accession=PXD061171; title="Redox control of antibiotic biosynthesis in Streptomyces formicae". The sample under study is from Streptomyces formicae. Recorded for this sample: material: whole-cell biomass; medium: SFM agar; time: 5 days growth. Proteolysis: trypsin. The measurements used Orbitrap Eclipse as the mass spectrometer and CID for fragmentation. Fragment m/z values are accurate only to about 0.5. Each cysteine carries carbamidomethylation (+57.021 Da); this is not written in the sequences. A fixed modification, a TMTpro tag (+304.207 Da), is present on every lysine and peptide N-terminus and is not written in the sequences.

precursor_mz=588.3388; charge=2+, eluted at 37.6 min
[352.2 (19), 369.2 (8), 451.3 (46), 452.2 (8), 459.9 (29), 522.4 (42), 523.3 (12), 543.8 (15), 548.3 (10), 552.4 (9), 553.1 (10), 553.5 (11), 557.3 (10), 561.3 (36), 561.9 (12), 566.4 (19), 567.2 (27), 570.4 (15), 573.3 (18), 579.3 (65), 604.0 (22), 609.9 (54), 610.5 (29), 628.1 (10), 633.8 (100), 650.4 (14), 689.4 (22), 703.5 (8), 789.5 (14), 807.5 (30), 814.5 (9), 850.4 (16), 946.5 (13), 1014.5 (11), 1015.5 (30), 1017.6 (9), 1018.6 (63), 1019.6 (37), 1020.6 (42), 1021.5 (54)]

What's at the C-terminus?
Arginine, i.e. R.

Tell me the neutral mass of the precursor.
1174.663 Da, where the mass equals 2 times (m/z − 1.00728).

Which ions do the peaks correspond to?
ion	m/z
y3	369.2
y5	557.3
y8	814.5
b3	548.3
b6	807.5
y3-NH3	352.2
b5-NH3	703.5
b6-H2O	789.5
precursor-H2O++	579.3

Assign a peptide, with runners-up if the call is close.
GSVATSPPR, probability 99%

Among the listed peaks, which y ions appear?
y3, y5 and y8.